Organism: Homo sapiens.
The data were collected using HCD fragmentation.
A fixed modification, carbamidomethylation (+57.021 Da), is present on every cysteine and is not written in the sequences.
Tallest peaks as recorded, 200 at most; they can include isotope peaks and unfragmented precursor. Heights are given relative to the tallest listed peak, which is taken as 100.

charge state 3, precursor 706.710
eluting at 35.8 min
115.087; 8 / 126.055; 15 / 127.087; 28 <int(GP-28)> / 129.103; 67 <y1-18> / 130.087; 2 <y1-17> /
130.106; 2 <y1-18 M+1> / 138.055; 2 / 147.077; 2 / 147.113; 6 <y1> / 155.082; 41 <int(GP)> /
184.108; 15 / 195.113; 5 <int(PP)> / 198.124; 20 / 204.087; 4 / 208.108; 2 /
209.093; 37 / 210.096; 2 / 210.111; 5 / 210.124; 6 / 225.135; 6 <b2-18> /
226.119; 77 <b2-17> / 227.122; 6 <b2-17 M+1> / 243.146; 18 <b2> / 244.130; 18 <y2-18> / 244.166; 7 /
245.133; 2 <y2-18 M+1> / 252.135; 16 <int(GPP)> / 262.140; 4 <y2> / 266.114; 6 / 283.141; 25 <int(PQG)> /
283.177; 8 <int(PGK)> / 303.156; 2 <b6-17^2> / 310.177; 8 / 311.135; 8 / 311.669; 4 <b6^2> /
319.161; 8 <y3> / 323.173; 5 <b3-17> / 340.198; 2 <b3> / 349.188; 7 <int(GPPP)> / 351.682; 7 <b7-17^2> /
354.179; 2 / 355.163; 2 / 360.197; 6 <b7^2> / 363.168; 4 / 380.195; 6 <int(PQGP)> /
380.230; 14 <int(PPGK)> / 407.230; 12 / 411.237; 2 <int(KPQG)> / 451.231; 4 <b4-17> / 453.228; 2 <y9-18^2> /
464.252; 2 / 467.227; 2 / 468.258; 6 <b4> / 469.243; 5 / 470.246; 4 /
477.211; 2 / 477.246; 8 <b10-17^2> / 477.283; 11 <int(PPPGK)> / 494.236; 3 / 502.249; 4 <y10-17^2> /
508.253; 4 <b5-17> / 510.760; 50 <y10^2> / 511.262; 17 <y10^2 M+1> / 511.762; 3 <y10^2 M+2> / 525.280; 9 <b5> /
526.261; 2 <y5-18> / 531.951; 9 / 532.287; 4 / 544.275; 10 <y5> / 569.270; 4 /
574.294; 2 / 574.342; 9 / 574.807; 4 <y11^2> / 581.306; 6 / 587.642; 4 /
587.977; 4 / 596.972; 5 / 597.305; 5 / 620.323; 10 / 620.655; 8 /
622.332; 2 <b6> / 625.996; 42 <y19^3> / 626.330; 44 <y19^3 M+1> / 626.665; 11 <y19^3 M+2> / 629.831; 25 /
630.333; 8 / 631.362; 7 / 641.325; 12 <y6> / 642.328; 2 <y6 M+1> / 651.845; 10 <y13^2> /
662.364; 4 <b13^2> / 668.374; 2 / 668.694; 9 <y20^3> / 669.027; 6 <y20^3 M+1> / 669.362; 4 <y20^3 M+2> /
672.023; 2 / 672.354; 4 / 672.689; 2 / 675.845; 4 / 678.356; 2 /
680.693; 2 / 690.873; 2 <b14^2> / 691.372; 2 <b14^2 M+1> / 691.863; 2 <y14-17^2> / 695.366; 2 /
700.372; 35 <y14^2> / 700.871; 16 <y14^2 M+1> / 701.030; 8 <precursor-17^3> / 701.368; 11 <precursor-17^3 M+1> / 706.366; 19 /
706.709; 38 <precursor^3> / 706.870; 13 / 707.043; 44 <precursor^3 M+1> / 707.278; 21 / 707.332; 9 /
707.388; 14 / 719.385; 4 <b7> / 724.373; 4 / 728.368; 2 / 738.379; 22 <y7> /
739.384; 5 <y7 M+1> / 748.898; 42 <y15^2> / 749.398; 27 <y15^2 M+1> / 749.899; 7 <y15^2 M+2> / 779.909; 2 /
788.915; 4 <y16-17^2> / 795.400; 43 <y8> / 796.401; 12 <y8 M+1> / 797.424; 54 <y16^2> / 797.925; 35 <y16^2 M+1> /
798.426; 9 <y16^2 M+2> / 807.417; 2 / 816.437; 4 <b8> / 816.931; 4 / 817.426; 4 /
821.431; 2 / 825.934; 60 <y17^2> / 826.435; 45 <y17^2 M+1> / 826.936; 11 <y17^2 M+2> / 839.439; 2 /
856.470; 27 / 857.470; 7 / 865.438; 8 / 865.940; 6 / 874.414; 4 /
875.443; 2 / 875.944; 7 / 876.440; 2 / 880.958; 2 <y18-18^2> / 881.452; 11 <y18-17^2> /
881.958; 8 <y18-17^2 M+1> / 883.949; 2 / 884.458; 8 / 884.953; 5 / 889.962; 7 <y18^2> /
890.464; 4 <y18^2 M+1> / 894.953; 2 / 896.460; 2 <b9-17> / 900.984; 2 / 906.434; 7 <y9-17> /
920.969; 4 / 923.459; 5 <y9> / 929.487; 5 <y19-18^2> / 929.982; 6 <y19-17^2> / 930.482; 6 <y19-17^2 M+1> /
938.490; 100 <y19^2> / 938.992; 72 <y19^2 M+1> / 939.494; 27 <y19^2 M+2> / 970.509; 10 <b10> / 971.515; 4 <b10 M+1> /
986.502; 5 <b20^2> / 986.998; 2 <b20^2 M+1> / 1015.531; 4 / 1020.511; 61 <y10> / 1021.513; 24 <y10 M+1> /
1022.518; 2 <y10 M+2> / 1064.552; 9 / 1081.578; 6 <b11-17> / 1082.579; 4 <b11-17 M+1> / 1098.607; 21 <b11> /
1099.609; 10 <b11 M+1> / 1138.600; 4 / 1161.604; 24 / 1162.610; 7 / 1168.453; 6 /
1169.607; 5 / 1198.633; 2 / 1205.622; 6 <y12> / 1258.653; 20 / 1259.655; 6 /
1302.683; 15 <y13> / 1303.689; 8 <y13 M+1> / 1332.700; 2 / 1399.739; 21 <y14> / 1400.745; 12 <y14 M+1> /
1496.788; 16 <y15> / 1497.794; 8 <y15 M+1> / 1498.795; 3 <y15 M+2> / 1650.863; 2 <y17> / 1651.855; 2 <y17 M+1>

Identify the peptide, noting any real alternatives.
NKPQGPPPPGKPQGPPPQGDK
Chance of being right: 99%